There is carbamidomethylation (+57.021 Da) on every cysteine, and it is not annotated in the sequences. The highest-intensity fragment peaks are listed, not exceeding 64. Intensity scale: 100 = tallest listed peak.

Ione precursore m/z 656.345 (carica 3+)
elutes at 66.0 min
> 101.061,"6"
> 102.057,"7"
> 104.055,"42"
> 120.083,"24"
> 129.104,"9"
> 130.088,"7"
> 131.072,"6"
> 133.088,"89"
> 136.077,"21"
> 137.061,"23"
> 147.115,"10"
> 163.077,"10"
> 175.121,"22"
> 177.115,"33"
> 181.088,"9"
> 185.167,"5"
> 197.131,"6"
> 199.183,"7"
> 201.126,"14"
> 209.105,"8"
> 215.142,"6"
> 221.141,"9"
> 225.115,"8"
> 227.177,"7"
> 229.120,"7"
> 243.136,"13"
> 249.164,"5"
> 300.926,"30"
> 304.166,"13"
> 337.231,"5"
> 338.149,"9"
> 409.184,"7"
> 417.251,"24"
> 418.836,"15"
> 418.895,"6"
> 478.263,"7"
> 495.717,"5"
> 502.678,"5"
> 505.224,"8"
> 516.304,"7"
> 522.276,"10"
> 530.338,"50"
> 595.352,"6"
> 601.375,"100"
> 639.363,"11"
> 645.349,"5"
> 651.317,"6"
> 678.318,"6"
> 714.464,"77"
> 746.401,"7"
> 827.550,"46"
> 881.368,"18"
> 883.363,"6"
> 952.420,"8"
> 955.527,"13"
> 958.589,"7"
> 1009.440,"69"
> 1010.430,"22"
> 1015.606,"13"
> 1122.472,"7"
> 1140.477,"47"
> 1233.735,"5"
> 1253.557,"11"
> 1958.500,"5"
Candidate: AHEAIEDDAGMLLAILER - secure, 99%
Mods: none; Backbone bonds with an ion: 15 of 17; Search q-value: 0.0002; Neutral mass: 1966.013 Da; Residues whose order the peaks leave open: A1-H2
Peak identities: y1 (175.121) | y2 (304.166) | y3 (417.251) | y4 (530.338) | y5 (601.375) | y6 (714.464) | y7 (827.550) | y8 (958.589) | y9 (1015.606) | b2 (209.105) | b3 (338.149) | b4 (409.184) | b5 (522.276) | b6 (651.317) | b8 (881.368) | b9 (952.420) | b10 (1009.440) | b10²⁺ (505.224) | b11 (1140.477) | b12 (1253.557) | b11-H2O (1122.472) | internal-LL-CO (199.183) | internal-IE-CO (215.142) | internal-LL (227.177) | internal-IE (243.136) | imm(E) (102.057) | imm(M) (104.055)

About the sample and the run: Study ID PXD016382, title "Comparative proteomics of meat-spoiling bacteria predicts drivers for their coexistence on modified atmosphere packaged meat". Recorded for this sample: material: bacterial cells; medium: meat simulation medium; time: exponential growth phase. For digestion, trypsin was used. Acquired on Q Exactive HF-X with HCD.